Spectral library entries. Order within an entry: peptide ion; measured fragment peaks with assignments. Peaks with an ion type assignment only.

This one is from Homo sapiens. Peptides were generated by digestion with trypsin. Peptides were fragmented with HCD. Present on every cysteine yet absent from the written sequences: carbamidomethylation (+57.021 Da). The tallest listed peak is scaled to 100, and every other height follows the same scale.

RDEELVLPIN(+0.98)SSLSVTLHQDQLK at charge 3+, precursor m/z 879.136
110.072	24	Imm-H
129.103	28	y1-H2O
130.086	18	y1-NH3
147.113	32	y1
183.150	23	int. LP-CO
185.165	37	int. LV-CO
201.123	13	int. SL
211.144	15	int. LP
213.160	33	int. LV
229.118	9	int. IN(+0.98)
244.093	12	int. QD
260.199	8	y2
326.172	9	int. PIN(+0.98)
357.179	14	int. DQL
384.707	8	y6++
413.203	10	int. PIN(+0.98)S
428.235	9	b7++
503.285	9	y4
631.352	11	y5
643.309	20	b5
714.378	10	a6
728.397	11	y13++
742.374	47	b6
768.403	23	y6
785.901	12	y14++
827.464	17	a7
855.458	100	b7
881.487	8	y7
890.974	14	y16++
891.481	20	y16++ 13C
952.492	9	b8
982.528	21	y8
1065.605	15	b9
1081.597	7	y9
1168.633	19	y10
1180.613	9	b10
1281.693	8	y11
P(correct): 99%

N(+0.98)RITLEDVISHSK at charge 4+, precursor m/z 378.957
102.055	40	Imm-E
110.072	47	Imm-H
129.103	27	y1-H2O
130.087	18	y1-NH3
147.113	19	y1
187.108	79	int. DV-CO
187.144	16	int. IT-CO
197.105	8	int. SH-CO
201.124	10	int. IS
215.103	14	int. DV
215.139	19	int. IT
217.083	9	int. ED-CO
225.098	56	int. SH
227.066	18	int. ED-H2O
229.621	9	y4++
234.145	32	y2
234.632	12	b4-H2O++
243.135	7	int. LE
243.637	16	b4++
245.077	25	int. ED
255.109	52	b2-NH3
272.135	62	b2
286.160	16	y5++
294.120	7	int. SHS-H2O
312.130	14	int. SHS
320.171	9	int. ISH-H2O
335.698	8	y6++
338.183	11	int. ISH
344.145	7	int. EDV
353.192	11	y3-H2O
357.226	15	a3
371.202	21	y3
385.220	33	b3
393.214	12	y7++
425.216	9	int. ISHS
440.224	19	y4-H2O
448.728	25	y8-H2O++
458.232	91	y4
468.258	64	b4-H2O
486.267	100	b4
553.309	11	y5-H2O
571.317	70	y5
599.353	30	b5
670.391	11	y6
785.416	11	y7
P(correct): 99%

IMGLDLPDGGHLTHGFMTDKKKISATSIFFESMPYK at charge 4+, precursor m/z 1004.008
129.103	18	y1-H2O
143.118	17	int. GL-CO
147.113	10	y1
171.113	12	int. GL
189.070	11	int. MG
201.124	9	int. IS
217.137	91	a2
245.132	47	b2
261.124	15	y4-NH3++
286.140	46	int. GLD
302.154	72	b3
310.177	13	y2
399.225	16	int. GLDL
407.230	100	y3
417.181	41	int. MGLD
464.190	13	int. PDGGH
502.271	17	a5
530.266	31	b5
538.271	14	y4
577.274	16	int. PDGGHL
625.302	25	y5
754.346	15	y6
901.414	24	y7
1048.486	36	y8
1053.537	14	y28+++
1124.228	20	y30+++
1124.562	52	y30+++ 13C
1161.573	9	y9
1248.595	13	y10
1256.973	8	y34+++
1257.302	21	y34+++ 13C
1349.643	18	y11
1420.693	11	y12
1507.720	28	y13
1620.796	15	y14
P(correct): 98%